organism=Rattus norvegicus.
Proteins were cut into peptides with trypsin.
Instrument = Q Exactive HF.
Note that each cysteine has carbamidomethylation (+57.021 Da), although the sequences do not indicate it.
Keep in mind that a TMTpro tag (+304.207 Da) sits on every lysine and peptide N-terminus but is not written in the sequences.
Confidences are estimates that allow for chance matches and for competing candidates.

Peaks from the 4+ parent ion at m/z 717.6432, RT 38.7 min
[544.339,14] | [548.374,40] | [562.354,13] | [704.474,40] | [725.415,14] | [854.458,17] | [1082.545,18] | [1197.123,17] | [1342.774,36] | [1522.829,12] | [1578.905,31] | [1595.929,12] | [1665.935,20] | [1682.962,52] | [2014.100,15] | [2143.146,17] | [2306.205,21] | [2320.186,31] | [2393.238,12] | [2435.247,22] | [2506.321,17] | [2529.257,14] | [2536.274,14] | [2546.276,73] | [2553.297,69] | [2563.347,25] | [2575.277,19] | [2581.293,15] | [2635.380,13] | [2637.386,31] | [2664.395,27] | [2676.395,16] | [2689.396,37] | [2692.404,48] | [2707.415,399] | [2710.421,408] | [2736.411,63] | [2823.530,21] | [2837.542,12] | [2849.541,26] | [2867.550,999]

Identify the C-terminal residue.
K (lysine).

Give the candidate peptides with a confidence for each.
1. GLSYETTESPRPVGQAADRPK (99%)

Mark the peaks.
b_3-H2O (544.34); y_2 (548.37); b_3 (562.35); y_3 (704.47); b_4 (725.42); b_5 (854.46); b_18(2+) (1082.55); y_19(2+) (1197.12); y_10 (1342.77); y_12-NH3 (1578.91); y_12 (1595.93); y_13-NH3 (1665.94); y_13 (1682.96); y_16 (2014.10); y_17 (2143.15); y_18 (2306.21); b_19 (2320.19); y_19 (2393.24); y_20 (2506.32); precursor (2867.55)